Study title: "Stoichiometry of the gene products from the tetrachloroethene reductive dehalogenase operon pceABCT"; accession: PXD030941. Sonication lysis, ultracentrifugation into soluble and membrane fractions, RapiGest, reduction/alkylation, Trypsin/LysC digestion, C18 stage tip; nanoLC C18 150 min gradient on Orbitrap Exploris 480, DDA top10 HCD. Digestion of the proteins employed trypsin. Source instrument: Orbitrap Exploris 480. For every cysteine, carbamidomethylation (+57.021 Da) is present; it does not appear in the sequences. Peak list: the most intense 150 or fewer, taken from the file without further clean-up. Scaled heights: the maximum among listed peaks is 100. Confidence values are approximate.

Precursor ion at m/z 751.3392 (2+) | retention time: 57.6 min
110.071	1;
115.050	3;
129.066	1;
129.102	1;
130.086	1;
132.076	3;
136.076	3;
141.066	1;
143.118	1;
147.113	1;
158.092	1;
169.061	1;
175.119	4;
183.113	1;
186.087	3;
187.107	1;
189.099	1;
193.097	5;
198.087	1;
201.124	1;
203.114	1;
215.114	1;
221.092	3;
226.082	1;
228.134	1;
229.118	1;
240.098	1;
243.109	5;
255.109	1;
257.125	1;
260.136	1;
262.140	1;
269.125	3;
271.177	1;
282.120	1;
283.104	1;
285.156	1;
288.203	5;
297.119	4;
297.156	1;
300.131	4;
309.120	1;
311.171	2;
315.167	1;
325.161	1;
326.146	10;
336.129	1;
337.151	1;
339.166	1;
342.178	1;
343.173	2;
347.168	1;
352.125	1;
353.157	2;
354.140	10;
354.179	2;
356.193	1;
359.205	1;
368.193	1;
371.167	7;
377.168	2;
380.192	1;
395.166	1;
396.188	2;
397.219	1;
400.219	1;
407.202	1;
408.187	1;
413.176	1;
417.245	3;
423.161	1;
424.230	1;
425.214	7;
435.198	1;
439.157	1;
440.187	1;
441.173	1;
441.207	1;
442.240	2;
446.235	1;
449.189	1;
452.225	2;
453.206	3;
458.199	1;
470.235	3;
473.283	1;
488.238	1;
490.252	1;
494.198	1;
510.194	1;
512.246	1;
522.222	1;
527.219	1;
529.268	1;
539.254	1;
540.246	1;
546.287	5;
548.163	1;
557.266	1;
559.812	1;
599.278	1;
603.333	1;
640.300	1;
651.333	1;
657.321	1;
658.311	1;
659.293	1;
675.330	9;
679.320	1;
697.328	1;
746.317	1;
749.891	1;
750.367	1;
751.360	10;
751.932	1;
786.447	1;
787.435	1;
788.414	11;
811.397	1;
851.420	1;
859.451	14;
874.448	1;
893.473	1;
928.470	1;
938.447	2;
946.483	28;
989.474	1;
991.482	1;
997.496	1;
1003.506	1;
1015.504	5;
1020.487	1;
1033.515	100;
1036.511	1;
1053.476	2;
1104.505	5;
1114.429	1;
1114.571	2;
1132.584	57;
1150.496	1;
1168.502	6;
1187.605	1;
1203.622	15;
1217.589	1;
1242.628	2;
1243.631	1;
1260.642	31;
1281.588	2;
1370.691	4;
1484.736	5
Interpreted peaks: {"129.102": "y1-H2O", "130.086": "y1-NH3", "136.076": "Y immonium", "147.113": "y1", "193.097": "a2", "221.092": "b2", "262.140": "y2", "377.168": "y3", "490.252": "y4", "603.333": "y5", "851.420": "y7", "874.448": "y8-CH4SO", "938.447": "y8", "989.474": "y9-CH4SO", "1053.476": "y9", "1104.505": "y10-CH4SO", "1150.496": "y10-H2O", "1168.502": "y10", "1217.589": "y11-CH4SO", "1281.588": "y11"}
Hits:
  GYIDDSTM[Oxidation]LLDDK (confidence 0.90)
Modifications: oxidation on M8 | Chemical formula: C63H100N14O26S | Calculated mass: 1500.6654 Da | Error: -1.0 ppm | Share of listed intensity explained: 8% | Backbone bonds with an ion: 10 of 12 | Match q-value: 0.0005 | Measured neutral mass: 1500.664 Da | Order taken from the database: G1-Y2, T7-M8